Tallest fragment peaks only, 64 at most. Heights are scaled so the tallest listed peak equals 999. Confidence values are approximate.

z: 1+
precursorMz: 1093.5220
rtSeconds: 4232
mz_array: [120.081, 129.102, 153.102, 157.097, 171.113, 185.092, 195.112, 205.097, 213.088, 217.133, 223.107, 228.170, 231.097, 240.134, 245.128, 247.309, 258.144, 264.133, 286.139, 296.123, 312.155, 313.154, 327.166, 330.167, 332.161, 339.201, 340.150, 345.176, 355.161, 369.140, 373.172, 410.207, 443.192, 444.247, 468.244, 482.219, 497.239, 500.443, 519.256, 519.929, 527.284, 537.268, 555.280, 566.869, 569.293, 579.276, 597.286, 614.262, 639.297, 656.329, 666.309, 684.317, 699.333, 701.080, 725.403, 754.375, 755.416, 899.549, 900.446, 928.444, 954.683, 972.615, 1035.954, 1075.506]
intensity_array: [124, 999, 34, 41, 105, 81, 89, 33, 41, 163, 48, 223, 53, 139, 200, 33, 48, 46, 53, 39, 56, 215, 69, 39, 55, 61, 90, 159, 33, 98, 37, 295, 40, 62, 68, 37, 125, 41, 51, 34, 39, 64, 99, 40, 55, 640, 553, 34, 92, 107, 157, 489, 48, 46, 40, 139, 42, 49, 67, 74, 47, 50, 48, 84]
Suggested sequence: [Gln->pyro-Glu]-QEVKESPFF
How sure: 0.99
Also possible: -
Theoretical neutral mass: 1092.5128 Da
Bond coverage: 6 of 8
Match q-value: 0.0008
Organism: Homo sapiens
Measured neutral mass: 1092.515 Da
Stretches of unproven order: Q1-V3
Fragment annotation: 579.276 [b5-H2O], 597.286 [b5], 684.317 [b6], 410.207 [y3], 228.170 [internal VK], 313.154 [y2], 245.128 [internal PF], 217.133 [internal PF-CO], 345.176 [internal KES], 666.309 [b6-H2O], 754.375 [y6], 240.134 [internal KE-H2O], 497.239 [y4], 120.081 [F immonium], 340.150 [b3], 1075.506 [parent-H2O], 185.092 [internal SP], 928.444 [b8], 327.166 [internal KES-H2O], 468.244 [b4], 900.446 [a8], 444.247 [internal VKES], 312.155 [a3], 332.161 [internal SPF], 569.293 [a5], 258.144 [internal KE], 157.097 [internal SP-CO], 213.088 [a2]

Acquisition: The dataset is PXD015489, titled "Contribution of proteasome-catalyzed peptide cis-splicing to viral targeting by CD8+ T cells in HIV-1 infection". Taxon: Homo sapiens. Sample details: strain: C8166; material: T cell line cells; treatment: uninfected; extract: HLA class I-bound peptides (W6/32 immunoprecipitation). The peptides were analyzed without enzymatic digestion. The peptides were measured on Orbitrap Fusion Lumos.